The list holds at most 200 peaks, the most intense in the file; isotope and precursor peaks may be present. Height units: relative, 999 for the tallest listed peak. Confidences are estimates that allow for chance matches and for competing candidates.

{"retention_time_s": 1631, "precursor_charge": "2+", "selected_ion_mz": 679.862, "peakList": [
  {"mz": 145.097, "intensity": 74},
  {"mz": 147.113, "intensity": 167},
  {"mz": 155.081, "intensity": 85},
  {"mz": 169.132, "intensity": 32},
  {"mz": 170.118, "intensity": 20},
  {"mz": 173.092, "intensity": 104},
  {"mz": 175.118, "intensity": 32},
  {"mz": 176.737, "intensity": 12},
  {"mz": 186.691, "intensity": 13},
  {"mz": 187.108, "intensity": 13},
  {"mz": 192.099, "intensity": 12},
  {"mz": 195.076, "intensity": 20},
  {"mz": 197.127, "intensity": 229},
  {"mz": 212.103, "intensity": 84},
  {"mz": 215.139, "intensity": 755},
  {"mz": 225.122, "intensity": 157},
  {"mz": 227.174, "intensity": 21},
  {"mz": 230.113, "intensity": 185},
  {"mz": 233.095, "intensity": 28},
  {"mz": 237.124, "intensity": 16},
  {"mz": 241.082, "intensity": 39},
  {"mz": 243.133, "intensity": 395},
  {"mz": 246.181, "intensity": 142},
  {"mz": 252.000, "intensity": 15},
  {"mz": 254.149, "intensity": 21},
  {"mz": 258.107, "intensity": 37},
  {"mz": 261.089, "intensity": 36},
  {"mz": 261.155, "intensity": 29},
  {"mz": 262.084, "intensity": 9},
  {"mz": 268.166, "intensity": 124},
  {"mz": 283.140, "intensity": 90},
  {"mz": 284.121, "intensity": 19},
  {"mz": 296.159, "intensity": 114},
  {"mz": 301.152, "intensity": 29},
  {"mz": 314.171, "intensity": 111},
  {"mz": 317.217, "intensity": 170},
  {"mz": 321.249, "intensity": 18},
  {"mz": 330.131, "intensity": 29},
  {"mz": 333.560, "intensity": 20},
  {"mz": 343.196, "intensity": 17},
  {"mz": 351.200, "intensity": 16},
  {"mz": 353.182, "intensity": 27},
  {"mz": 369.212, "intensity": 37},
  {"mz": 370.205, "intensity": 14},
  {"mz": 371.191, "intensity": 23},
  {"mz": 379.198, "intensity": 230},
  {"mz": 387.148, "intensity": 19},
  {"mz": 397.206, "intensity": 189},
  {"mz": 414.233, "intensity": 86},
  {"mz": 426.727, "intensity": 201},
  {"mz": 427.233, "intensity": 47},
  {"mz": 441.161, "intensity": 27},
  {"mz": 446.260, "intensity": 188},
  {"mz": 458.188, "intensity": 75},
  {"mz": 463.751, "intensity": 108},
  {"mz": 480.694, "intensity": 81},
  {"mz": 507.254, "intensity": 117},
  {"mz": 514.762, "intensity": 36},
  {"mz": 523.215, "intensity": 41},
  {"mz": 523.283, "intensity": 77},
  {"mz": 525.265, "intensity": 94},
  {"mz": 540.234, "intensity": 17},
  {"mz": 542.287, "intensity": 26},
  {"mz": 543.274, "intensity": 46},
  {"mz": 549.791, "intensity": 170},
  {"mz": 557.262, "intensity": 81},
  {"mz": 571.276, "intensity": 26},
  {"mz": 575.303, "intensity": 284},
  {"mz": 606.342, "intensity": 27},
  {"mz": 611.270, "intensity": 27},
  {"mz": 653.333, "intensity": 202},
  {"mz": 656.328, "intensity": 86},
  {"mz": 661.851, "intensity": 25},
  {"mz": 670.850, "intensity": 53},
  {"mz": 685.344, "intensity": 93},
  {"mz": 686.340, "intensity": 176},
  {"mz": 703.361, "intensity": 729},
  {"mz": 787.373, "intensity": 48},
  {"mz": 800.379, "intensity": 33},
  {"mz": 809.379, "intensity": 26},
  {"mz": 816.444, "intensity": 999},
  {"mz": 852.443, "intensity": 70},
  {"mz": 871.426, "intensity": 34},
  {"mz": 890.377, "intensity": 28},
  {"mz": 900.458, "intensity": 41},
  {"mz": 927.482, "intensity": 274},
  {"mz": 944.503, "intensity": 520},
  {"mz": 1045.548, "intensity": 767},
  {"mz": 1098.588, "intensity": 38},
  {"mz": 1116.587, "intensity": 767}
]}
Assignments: 147.113 is y1 +K, 246.181 is y2 +V, 317.217 is y3 +A, 446.260 is y4 +E, 575.303 is y5 +E, 703.361 is y6 +Q, 816.444 is y7 +I, 944.503 is y8 +Q, 1045.548 is y9 +T, 523.283 is y9++, 1116.587 is y10 +A, 243.133 is b2 +EL, 314.171 is b3 +A, 543.274 is b5 +TQ, 685.344 is y6-H2O, 686.340 is y6-NH3, 927.482 is y8-NH3, 463.751 is y8-H2O++, 514.762 is y9-NH3++, 549.791 is y10-H2O++, 225.122 is b2-H2O, 296.159 is b3-H2O, 397.206 is b4-H2O, 525.265 is b5-H2O, 215.139 is a2, 670.850 is precursor-H2O++, 145.097 is int AT-CO, 155.081 is int AT-H2O, 173.092 is int AT, 212.103 is int TQ-H2O, 230.113 is int TQ, 258.107 is int QE, 283.140 is int ATQ-H2O, 301.152 is int ATQ, 330.131 is int EEA, 343.196 is int TQI, 353.182 is int IQE-H2O, 370.205 is int QIQ, 371.191 is int IQE, 387.148 is int QEE, 414.233 is int LATQ, 458.188 is int QEEA
Proposed sequence: ELATQIQEEAVK, 99%
Modifications: none | Calculated mass: 1357.7089 Da | Bonds covered: 10 of 11 | Order not fixed by the main ion series: E1-L2

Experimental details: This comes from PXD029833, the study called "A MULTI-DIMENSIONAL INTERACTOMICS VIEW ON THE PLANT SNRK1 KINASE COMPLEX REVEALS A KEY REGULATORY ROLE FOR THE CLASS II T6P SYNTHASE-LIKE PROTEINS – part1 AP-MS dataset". Sample from Arabidopsis thaliana. Proteolytic enzyme: trypsin.